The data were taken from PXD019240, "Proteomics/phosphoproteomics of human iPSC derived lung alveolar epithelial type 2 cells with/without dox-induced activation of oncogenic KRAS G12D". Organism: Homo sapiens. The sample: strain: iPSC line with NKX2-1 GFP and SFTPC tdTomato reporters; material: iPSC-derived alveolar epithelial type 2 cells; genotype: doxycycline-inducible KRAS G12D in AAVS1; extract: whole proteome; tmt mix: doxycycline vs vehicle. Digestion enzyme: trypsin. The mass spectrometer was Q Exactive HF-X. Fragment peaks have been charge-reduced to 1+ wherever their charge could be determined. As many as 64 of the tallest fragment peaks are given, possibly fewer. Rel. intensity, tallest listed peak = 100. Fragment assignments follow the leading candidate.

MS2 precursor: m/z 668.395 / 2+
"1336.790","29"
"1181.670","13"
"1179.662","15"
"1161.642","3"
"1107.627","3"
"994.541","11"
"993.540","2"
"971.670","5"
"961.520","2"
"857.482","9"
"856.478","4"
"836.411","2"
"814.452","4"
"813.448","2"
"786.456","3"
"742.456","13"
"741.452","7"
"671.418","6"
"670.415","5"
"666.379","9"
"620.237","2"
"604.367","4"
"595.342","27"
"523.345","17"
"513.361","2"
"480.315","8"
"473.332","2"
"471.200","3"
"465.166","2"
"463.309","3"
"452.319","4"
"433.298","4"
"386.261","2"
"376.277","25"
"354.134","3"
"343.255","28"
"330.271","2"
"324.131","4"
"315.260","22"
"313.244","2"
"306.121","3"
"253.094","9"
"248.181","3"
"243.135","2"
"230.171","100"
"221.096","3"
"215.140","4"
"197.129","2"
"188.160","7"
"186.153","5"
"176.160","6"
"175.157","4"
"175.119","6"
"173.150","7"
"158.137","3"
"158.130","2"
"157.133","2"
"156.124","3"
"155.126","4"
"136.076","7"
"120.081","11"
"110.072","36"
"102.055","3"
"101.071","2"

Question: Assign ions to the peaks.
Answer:
376.277  y1
523.345  y2
670.415  y3
741.452  y4
856.478  y5
993.540  y6
343.255  b1
480.315  b2
595.342  b3
666.379  b4
813.448  b5
315.260  a1
452.319  a2
324.131  internal HDA
471.200  internal HDAF
110.072  Imm-H
120.081  Imm-F
230.171  intact tag

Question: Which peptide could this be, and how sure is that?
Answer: (tmt)-LHDAFFK(tmt)
Assignment confidence: firm, 99%
Could also be: none

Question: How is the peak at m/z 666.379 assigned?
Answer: Ion b4 is the peak at m/z 666.379: the first 4 residues (LHDA), charge 1+.

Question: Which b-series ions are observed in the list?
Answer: b1, b2, b3, b4 and b5.

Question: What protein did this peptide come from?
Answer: Splicing factor 3B subunit 2 (SF3B2, Q13435), residues 571 to 577.

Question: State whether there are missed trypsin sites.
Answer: Missed sites: 0.